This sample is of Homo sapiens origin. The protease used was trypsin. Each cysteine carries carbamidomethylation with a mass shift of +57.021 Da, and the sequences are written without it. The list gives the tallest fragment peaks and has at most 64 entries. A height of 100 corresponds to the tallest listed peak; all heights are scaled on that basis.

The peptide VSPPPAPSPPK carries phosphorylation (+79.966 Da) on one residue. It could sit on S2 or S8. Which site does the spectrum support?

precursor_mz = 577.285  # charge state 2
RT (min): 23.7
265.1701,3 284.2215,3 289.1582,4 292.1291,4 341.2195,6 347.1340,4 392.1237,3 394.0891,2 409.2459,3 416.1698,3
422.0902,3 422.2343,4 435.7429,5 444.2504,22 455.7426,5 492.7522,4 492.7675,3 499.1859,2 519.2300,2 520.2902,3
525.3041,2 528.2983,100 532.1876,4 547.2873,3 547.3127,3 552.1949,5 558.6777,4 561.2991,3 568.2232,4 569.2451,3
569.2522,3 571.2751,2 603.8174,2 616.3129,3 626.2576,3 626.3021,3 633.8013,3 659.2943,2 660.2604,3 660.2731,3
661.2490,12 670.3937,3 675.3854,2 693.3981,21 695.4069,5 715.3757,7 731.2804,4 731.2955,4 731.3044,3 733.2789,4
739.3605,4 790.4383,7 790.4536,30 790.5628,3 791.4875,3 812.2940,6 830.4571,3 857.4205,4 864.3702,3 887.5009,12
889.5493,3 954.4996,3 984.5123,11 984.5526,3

Checked against y9++ at 444.2504, y7 at 693.3981 and y9 at 887.5009: S2 fits, no fit for S8. The modification lies on S2, hence VS[+79.9663]PPPAPSPPK.

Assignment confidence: 99%
What each peak is: y3 +PPK (341.22), y5 +PS (525.30), y7 +PA (693.40), y8 +P (790.44), y9 +P (887.50), y9++ (444.25), y7-H2O (675.39), y9-NH3++ (435.74), y10-NH3++ (519.23), b8-H3PO4 (715.38), parent-H3PO4++ (528.30), internal-PPPAPS (547.29)